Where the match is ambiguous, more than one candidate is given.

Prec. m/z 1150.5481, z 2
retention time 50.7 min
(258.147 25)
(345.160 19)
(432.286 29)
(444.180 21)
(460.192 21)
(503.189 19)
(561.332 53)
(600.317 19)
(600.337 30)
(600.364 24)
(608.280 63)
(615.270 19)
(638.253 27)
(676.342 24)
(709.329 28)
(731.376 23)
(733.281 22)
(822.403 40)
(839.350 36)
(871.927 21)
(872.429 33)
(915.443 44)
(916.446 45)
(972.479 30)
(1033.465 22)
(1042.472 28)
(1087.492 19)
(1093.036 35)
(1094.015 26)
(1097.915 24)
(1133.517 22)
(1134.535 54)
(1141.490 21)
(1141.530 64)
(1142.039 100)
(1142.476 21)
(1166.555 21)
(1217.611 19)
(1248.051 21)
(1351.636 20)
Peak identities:
ion	m/z
y(4)	432.29
y(5)	561.33
b(5)	608.28
y(6)	676.34
b(6)	709.33
b(7)	822.40
y(16) 2+	915.44
b(18)-NH3 2+	1033.47
y(19) 2+	1093.04
y(10)	1134.54
precursor-H2O 2+	1141.53
precursor-NH3 2+	1142.04
b(10)	1166.56
Peptide matches: {"DNQIHTLQSEMAQQDETIAK": "90%"}
Modifications: none | Error: +2.9 ppm | Explained intensity: 47% | Bond coverage: 9 of 19 | Precursor neutral mass: 2299.082 Da

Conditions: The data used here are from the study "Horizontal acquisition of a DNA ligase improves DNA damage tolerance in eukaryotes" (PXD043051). The sample is from Adineta vaga. The sample: material: whole animal soluble protein extract. Proteins were cut into peptides with trypsin. Acquisition was done on timsTOF Pro.